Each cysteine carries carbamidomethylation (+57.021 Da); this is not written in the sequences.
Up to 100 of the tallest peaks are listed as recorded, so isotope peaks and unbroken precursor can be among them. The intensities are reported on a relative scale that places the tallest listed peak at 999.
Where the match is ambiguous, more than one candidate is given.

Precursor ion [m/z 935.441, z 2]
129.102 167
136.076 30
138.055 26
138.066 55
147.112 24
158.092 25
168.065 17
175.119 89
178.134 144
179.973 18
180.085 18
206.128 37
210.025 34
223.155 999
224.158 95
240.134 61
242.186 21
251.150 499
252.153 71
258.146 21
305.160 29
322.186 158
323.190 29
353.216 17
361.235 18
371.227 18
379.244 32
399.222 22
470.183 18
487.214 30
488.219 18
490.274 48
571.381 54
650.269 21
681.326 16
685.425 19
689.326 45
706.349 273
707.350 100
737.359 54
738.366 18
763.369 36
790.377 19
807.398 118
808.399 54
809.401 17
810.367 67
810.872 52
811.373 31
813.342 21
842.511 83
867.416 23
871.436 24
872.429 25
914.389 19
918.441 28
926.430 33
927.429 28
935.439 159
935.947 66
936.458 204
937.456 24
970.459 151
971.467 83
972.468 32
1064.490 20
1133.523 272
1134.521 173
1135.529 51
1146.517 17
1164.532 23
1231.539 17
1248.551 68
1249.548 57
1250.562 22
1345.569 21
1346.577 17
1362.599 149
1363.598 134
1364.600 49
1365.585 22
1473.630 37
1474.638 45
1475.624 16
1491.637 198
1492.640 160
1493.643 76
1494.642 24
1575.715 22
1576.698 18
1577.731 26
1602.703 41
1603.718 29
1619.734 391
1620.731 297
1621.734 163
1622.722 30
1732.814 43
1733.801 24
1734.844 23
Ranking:
1) HIKENDYYTPTGEFR, 0.99
Modified residues: none
Formula: C84H120N22O27
Explained intensity: 81%
Backbone bonds with an ion: 11 of 14
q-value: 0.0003
Source protein: Dolichyl-diphosphooligosaccharide--protein glycosyltransferase subunit STT3A (STT3A, P46977)
Position in protein: 611-625
Neutral mass: 1868.867 Da
Residues the ladder does not order: P10-E13
Ion assignments: [(136.076, "Imm-Y"), (158.092, "y1-NH3"), (175.119, "y1"), (223.155, "a2"), (224.158, "a2+i"), (240.134, "KE-H2O internal"), (242.186, "IK internal"), (251.150, "b2"), (252.153, "b2+i"), (258.146, "KE internal"), (305.160, "y2-NH3"), (322.186, "y2"), (323.190, "y2+i"), (353.216, "IKE-H2O internal"), (361.235, "b3-H2O"), (371.227, "IKE internal"), (379.244, "b3"), (487.214, "KEND internal"), (488.219, "KEND internal+i"), (490.274, "b4-H2O"), (689.326, "y6-NH3"), (706.349, "y6"), (707.350, "y6+i"), (737.359, "b6"), (738.366, "b6+i"), (790.377, "y7-NH3"), (807.398, "y7"), (808.399, "y7+i"), (809.401, "y7+2i"), (810.367, "y13(2+)"), (810.872, "y13(2+)+i"), (811.373, "y13(2+)+2i"), (926.430, "precursor-H2O(2+)"), (935.439, "precursor(2+)"), (935.947, "precursor(2+)+i"), (970.459, "y8"), (971.467, "y8+i"), (972.468, "y8+2i"), (1133.523, "y9"), (1134.521, "y9+i"), (1135.529, "y9+2i"), (1146.517, "b9-H2O"), (1164.532, "b9"), (1248.551, "y10"), (1249.548, "y10+i"), (1345.569, "y11-NH3"), (1346.577, "y11-NH3+i"), (1362.599, "y11"), (1363.598, "y11+i"), (1364.600, "y11+2i"), (1473.630, "y12-H2O"), (1474.638, "y12-H2O+i"), (1491.637, "y12"), (1492.640, "y12+i"), (1493.643, "y12+2i"), (1494.642, "y12+3i"), (1602.703, "y13-NH3"), (1603.718, "y13-NH3+i"), (1619.734, "y13"), (1620.731, "y13+i"), (1621.734, "y13+2i"), (1732.814, "y14")]

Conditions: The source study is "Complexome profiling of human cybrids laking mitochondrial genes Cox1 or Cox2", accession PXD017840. The sample under study is from Homo sapiens. Enzymatic digestion was performed using trypsin. Which instrument and fragmentation? Q Exactive and HCD.